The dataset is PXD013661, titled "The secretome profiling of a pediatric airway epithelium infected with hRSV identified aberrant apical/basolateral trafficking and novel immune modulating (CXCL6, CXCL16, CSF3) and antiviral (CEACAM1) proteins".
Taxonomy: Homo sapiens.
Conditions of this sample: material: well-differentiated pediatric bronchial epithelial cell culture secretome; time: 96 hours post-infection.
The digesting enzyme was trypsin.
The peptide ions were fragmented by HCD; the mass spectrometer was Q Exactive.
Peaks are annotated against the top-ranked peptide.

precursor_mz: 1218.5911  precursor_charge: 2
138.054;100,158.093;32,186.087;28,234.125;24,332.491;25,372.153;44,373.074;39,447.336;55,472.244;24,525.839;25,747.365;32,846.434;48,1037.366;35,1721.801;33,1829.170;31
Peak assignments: 747.365: y7, 846.434: y8, 186.087: b2, 372.153: b4, 158.093: a2
Peptide call: NAADMVLLDDNFASIVTGVEEGR [toss-up]